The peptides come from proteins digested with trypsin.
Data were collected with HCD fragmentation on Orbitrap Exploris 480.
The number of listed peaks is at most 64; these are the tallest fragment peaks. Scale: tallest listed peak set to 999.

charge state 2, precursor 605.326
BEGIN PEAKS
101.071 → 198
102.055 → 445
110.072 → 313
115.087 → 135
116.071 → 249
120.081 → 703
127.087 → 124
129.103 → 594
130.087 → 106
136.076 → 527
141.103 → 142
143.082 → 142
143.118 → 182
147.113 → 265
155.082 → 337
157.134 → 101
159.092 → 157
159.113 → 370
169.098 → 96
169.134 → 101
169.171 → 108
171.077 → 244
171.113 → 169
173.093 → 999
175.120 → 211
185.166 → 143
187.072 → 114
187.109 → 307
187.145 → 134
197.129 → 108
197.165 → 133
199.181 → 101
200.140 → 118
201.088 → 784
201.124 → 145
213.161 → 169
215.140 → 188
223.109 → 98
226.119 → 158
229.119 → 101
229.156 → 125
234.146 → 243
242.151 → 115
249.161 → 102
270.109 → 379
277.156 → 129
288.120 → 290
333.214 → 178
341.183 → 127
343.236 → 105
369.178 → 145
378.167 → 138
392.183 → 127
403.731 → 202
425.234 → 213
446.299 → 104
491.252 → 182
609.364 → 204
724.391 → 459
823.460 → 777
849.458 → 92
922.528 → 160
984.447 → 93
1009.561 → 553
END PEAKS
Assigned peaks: 147.113 = y1 +K | 234.146 = y2 +S | 333.214 = y3 +V | 446.299 = y4 +L | 609.364 = y5 +Y | 724.391 = y6 +D | 823.460 = y7 +V | 922.528 = y8 +V | 1009.561 = y9 +S | 201.088 = b2 +AQ(+0.98) | 288.120 = b3 +S | 129.103 = y1-H2O | 130.087 = y1-NH3 | 270.109 = b3-H2O | 369.178 = b4-H2O | 173.093 = a2 | 159.113 = internal-SV-CO | 169.098 = internal-SV-H2O | 185.166 = internal-LV-CO | 187.109 = internal-SV | 213.161 = internal-LV | 249.161 = internal-YL-CO | 277.156 = internal-YL | 378.167 = internal-VDY | 392.183 = internal-DYL | 491.252 = internal-VDYL | 136.076 = Imm-Y
Proposed peptide: AQ(+0.98)SVVDYLVSK
Confidence: high
Modifications: deamidation on Q2; Chemical formula: C54H88N12O19; Monoisotopic mass: 1208.6289 Da; Cleavages seen: 9 of 10; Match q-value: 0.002; Residues the ladder does not order: A1-Q2